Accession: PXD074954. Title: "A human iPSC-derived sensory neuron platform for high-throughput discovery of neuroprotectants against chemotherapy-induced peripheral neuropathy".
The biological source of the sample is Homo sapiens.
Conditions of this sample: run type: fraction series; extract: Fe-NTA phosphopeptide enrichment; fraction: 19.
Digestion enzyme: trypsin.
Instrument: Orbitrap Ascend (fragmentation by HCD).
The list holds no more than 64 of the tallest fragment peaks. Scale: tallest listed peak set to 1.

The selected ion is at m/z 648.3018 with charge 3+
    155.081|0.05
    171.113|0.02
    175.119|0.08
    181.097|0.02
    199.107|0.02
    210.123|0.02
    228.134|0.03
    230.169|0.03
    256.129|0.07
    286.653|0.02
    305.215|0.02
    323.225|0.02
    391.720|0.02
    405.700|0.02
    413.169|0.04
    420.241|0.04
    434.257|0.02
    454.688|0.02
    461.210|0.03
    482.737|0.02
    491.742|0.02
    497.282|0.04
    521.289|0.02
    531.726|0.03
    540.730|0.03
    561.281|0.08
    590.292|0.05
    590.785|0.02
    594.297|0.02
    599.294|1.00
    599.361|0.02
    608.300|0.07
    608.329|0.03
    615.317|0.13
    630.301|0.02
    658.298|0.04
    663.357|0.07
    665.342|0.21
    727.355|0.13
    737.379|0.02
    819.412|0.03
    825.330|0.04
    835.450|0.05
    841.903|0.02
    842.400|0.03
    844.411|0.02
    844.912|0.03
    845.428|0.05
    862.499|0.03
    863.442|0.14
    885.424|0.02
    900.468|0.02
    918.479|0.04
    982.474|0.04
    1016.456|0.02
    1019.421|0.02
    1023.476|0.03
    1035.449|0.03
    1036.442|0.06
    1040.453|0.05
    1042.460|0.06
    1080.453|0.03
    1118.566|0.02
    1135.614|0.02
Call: (tmtpro)-DTSGPTPGTPS(ph)PAM(ox)AR - 99%
Mods: a TMTpro tag on the N-terminus, phosphorylation on S11 and oxidation on M14; Calculated mass: 1941.8828 Da; Backbone bonds with an ion: 7 of 15; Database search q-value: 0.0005; Taxon: Homo sapiens; Observed mass: 1941.884 Da
Annotation:
    155.081|0.05 none
    171.113|0.02 none
    175.119|0.08 y1
    181.097|0.02 none
    199.107|0.02 none
    210.123|0.02 none
    228.134|0.03 none
    230.169|0.03 none
    256.129|0.07 int GPT
    286.653|0.02 none
    305.215|0.02 whole tag
    323.225|0.02 none
    391.720|0.02 none
    405.700|0.02 none
    413.169|0.04 y7++
    420.241|0.04 b1
    434.257|0.02 none
    454.688|0.02 y8-H2O++
    461.210|0.03 none
    482.737|0.02 none
    491.742|0.02 y10-H3PO4++
    497.282|0.04 y5-CH4SO
    521.289|0.02 b2
    531.726|0.03 y10-H2O++
    540.730|0.03 y10++
    561.281|0.08 y5
    590.292|0.05 none
    590.785|0.02 none
    594.297|0.02 none
    599.294|1.00 none
    599.361|0.02 none
    608.300|0.07 none
    608.329|0.03 none
    615.317|0.13 none
    630.301|0.02 y6-H3PO4
    658.298|0.04 none
    663.357|0.07 none
    665.342|0.21 b4
    727.355|0.13 y7-H3PO4
    737.379|0.02 none
    819.412|0.03 none
    825.330|0.04 y7
    835.450|0.05 a6
    841.903|0.02 none
    842.400|0.03 none
    844.411|0.02 none
    844.912|0.03 none
    845.428|0.05 b6-H2O
    862.499|0.03 none
    863.442|0.14 b6
    885.424|0.02 y9-H3PO4
    900.468|0.02 none
    918.479|0.04 none
    982.474|0.04 y10-H3PO4
    1016.456|0.02 y10-CH4SO
    1019.421|0.02 none
    1023.476|0.03 none
    1035.449|0.03 none
    1036.442|0.06 none
    1040.453|0.05 none
    1042.460|0.06 none
    1080.453|0.03 y10
    1118.566|0.02 b9
    1135.614|0.02 none